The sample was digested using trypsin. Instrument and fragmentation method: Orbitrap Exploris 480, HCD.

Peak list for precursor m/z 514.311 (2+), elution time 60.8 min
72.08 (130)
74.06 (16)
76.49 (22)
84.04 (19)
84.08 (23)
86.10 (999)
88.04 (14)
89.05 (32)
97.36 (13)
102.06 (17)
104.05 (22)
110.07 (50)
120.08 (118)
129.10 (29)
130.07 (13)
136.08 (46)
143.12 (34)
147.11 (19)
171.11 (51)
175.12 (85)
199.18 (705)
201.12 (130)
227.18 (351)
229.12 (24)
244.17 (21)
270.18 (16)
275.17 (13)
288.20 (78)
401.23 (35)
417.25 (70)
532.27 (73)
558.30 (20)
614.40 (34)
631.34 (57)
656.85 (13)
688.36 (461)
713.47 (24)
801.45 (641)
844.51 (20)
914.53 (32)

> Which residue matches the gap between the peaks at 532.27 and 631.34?
Difference 99.07, in line with valine (V) (residue mass 99.07).

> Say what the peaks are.
- 72.08: V immonium
- 84.04: E-H2O immonium
- 86.10: L/I immonium
- 88.04: D immonium
- 102.06: E immonium
- 143.12: int IG-CO
- 171.11: int IG
- 175.12: y1
- 199.18: a2
- 227.18: b2
- 270.18: int IGV
- 288.20: y2
- 401.23: y7²⁺
- 417.25: y3
- 532.27: y4
- 631.34: y5
- 688.36: y6
- 801.45: y7
- 914.53: y8

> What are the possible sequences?
* LIIGVDEIR (prob. 99%)

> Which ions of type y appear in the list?
y1, y2, y3, y4, y5, y6, y7 and y8.